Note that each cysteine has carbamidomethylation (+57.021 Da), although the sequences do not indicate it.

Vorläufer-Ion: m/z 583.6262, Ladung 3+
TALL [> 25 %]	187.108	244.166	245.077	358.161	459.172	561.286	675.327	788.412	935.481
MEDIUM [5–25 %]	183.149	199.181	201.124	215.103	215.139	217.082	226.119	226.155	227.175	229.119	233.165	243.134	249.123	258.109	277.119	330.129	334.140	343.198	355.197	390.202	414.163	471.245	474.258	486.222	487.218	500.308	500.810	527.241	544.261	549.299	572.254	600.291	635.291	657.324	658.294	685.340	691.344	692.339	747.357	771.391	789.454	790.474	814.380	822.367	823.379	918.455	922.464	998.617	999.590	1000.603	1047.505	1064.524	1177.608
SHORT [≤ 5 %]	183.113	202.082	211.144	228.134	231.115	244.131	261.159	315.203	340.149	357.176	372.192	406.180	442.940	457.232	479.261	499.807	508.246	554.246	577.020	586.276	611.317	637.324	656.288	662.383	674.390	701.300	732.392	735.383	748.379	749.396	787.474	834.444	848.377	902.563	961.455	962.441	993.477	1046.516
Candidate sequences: {"DVDELLEFINSTEPK": "99%"}
Modified residues: none; Formula: C77H121N17O29; Calculated mass: 1747.8516 Da; Matched intensity: 67%; Bonds covered: 12 of 14; Source protein: Protein FAM193B (FAM193B, Q96PV7); Position in protein: 473-487; Taxon: Homo sapiens; Observed mass: 1747.857 Da; Residues whose order the peaks leave open: D1-V2, P14-K15
Explained peaks:
* 244.166 = y2
* 187.108 = y3^2
* 474.258 = y4
* 561.286 = y5
* 675.327 = y6
* 788.412 = y7
* 935.481 = y8
* 1064.524 = y9
* 1177.608 = y10
* 215.103 = b2
* 330.129 = b3
* 459.172 = b4
* 572.254 = b5
* 685.340 = b6
* 814.380 = b7
* 961.455 = b8
* 226.155 = y2-H2O
* 355.197 = y3-H2O
* 457.232 = y4-NH3
* 229.119 = y4-NH3^2
* 544.261 = y5-NH3
* 657.324 = y6-H2O
* 771.391 = y7-NH3
* 918.455 = y8-NH3
* 1046.516 = y9-H2O
* 1047.505 = y9-NH3
* 554.246 = b5-H2O
* 199.181 = int. LL-CO
* 202.082 = int. NS
* 215.139 = int. EL-CO
* 217.082 = int. DE-CO
* 227.175 = int. LL
* 228.134 = int. IN
* 233.165 = int. FI-CO
* 243.134 = int. EL
* 245.077 = int. DE
* 249.123 = int. EF-CO
* 261.159 = int. FI
* 277.119 = int. EF
* 340.149 = int. DEL-H2O
* 358.161 = int. DEL
* 372.192 = int. LEF-H2O
* 390.202 = int. LEF
* 471.245 = int. DELL

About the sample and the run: This sample is of Homo sapiens origin. Sample details: run type: fraction series; material: cell lysate tryptic digest; method: 2D SCX-RP UHPLC-MS/MS, long gradients; fraction: SCX 10 mM salt step. Peptides were produced with trypsin as the protease. Fragmentation was carried out by HCD.